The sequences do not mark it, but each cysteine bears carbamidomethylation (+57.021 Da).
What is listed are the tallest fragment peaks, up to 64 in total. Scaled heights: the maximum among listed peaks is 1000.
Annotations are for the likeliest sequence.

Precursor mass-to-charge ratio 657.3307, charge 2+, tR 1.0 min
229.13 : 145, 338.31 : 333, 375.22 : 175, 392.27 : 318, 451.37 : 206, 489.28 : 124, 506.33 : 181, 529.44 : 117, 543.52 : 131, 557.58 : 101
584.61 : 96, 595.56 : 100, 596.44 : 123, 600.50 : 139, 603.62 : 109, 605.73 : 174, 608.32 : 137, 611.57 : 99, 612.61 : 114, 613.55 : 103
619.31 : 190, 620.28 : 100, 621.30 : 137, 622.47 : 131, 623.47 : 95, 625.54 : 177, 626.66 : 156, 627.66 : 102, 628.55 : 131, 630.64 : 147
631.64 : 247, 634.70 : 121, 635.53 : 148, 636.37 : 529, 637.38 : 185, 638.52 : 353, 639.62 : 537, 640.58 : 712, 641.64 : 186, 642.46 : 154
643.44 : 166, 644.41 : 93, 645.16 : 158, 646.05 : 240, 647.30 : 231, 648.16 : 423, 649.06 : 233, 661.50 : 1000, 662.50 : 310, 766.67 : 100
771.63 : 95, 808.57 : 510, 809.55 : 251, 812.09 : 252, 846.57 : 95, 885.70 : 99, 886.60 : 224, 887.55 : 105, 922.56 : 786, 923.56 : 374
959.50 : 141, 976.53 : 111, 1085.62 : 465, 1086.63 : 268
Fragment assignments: 338.31 (y2 +YR), 451.37 (y3 +I), 661.50 (y5 +PI), 808.57 (y6 +F), 922.56 (y7 +N), 1085.62 (y8 +Y), 543.52 (y8²⁺), 600.50 (y9²⁺ +N), 229.13 (b2 +NN), 392.27 (b3 +Y), 506.33 (b4 +N), 976.53 (b8), 375.22 (b3-NH3), 489.28 (b4-NH3), 636.37 (b5-NH3), 959.50 (b8-NH3), 648.16 (precursor-H2O²⁺), 637.38 (b5-NH3 13C), 662.50 (y5 13C), 809.55 (y6 13C), 923.56 (y7 13C), 1086.63 (y8 13C)
Top candidate: NNYNFPIIYR [firm]
Modified residues: none
Molecular formula: C62H88N16O16
Calculated mass: 1312.6564 Da
Intensity explained: 50%
Bond coverage: 7 of 9
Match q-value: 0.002
Observed mass: 1312.647 Da

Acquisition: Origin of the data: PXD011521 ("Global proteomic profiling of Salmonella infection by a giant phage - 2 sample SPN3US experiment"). The peptides come from proteins digested with trypsin. MS instrument: LTQ Orbitrap Velos. Low-resolution MS/MS; allow 0.5 m/z on fragment masses.